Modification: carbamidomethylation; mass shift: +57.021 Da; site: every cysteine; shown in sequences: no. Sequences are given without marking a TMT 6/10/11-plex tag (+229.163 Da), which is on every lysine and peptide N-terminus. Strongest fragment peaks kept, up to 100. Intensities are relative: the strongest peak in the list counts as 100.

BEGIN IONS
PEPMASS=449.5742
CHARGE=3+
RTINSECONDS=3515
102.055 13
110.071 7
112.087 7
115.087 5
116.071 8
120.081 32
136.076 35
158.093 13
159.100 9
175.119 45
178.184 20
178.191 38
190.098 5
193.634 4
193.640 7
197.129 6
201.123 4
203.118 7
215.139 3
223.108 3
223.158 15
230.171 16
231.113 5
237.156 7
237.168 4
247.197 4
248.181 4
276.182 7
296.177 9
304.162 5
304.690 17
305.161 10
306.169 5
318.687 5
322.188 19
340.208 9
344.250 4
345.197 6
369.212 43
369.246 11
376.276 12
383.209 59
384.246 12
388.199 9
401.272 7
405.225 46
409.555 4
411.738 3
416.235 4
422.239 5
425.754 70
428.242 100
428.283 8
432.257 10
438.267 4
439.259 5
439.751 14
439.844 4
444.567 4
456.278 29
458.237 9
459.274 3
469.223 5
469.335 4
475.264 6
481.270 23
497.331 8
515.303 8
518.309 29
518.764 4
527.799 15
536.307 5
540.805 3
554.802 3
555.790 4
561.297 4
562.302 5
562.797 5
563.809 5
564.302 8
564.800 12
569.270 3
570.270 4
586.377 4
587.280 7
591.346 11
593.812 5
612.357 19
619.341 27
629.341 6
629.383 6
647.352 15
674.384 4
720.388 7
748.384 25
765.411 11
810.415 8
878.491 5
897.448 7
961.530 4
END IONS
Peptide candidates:
1. RSYEIM(+15.99)FR | confident, 99%
Mass error: -0.6 ppm
Cleavages seen: 7 of 7
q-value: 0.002
Source protein: Basement membrane-specific heparan sulfate proteoglycan core protein (HSPG2, P98160)
Protein positions: 1457-1464
Protein's organism: Homo sapiens
Neutral mass: 1345.701 Da
Identified fragments: 428.24 -> parent-CH4SO+++; 383.21 -> b4++; 405.23 -> y3-CH4SO+; 175.12 -> y1+; 136.08 -> imm Y; 120.08 -> imm F; 518.31 -> y4-CH4SO+; 456.28 -> b2-NH3+; 619.34 -> b3-NH3+; 748.38 -> b4-NH3+; 322.19 -> y2+; 230.17 -> whole tag; 647.35 -> y5-CH4SO+; 439.75 -> b5++; 102.06 -> imm E; 158.09 -> y1-NH3+; 765.41 -> b4+; 305.16 -> y2-NH3+; 810.42 -> y6-CH4SO+; 112.09 -> imm R-NH3; 897.45 -> y7-CH4SO+; 193.64 -> b1++; 237.16 -> b2++; 318.69 -> b3++; 878.49 -> b5+; 469.22 -> y3+; 961.53 -> b6-CH4SO+

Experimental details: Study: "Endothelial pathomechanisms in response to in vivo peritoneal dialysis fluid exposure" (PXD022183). Sampled organism(s): Homo sapiens. The protein sample was treated with trypsin for digestion. MS2 spectra: HCD, acquired on Q Exactive.